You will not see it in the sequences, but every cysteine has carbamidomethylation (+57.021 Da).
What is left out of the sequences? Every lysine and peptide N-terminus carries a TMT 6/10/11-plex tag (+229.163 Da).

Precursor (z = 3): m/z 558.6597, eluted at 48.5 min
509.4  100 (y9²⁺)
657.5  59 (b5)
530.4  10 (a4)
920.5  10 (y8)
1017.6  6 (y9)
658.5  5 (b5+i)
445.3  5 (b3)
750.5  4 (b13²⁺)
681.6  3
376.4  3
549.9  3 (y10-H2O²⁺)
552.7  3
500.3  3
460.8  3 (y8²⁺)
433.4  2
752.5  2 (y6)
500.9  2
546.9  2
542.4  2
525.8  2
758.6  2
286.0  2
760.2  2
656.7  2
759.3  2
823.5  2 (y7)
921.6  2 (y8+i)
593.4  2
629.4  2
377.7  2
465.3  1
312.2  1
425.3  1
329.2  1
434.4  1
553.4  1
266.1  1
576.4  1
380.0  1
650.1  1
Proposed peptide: TGGIVPPAAQQLHR
Estimated probability: 0.99
Could also be: nothing close
Mods: only the fixed ones
Calculated monoisotopic mass: 1672.9576 Da
Precursor mass error: -0.2 ppm
Bond coverage: 6 of 13
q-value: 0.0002
Protein match: tRNA N6-adenosine threonylcarbamoyltransferase, mitochondrial (OSGEPL1, Q9H4B0)
Residues: 75-88
Organism: Homo sapiens
Observed mass: 1672.957 Da
Residues the ladder does not order: T1-G3, I4-V5, A9-H13

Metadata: Taxonomy: Homo sapiens. Sample conditions: run type: fraction series; strain: Jurkat; material: cells; health: T-cell acute lymphoblastic leukemia cell line; time: 4 hours; tmt channels: vehicle (DMSO) x3, ALV1 1 µM, ALV2 1 µM; fraction: 16. Enzyme used for proteolysis: trypsin. MS instrument: Orbitrap Fusion Lumos | fragmentation: CID. Fragment tolerance: 0.5 m/z.